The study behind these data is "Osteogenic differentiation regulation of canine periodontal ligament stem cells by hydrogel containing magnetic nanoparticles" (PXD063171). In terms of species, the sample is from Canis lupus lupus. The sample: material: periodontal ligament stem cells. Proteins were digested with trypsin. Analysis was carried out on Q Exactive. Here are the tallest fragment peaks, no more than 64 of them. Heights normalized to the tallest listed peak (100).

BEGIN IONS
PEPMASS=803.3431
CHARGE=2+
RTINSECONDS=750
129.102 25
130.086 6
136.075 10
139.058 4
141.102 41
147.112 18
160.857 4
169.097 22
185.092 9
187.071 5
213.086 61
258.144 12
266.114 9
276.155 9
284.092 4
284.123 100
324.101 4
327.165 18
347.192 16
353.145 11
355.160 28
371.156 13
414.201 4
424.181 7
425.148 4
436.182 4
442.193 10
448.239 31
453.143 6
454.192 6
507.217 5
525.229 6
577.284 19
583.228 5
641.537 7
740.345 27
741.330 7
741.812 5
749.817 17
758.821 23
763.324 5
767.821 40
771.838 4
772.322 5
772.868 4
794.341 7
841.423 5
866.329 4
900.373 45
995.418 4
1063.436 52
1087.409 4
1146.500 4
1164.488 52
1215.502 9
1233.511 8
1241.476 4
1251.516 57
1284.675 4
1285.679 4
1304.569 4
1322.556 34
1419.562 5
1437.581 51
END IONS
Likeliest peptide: APDASTYC(+57.02)YETAEK
Certainty: confident, 99%
Modifications: carbamidomethylation on C8; Precursor mass error: +3.2 ppm; Intensity explained: 87%; Backbone bonds with an ion: 13 of 13; Observed mass: 1604.672 Da; Order not fixed by the main ion series: none
Peak labels:
y1-H2O	129.10
y1-NH3	130.09
Y immonium	136.08
a2	141.10
y1	147.11
b2	169.10
int. PD-CO	185.09
int. DA	187.07
int. PD	213.09
y2-H2O	258.14
b3-H2O	266.11
y2	276.16
b3	284.12
int. YC(+57.02)	324.10
a4	327.17
y3	347.19
b4	355.16
int. PDAS	371.16
a5	414.20
b5-H2O	424.18
int. TYC(+57.02)	425.15
b5	442.19
y4	448.24
int. C(+57.02)YE	453.14
b6-H2O	525.23
y5	577.28
y6	740.35
y13-H2O++	758.82
y13++	767.82
p-H2O++	794.34
b8	866.33
y7	900.37
y8	1063.44
y9	1164.49
y10-H2O	1233.51
b11-H2O	1241.48
y10	1251.52
y11	1322.56
y12-H2O	1419.56
y12	1437.58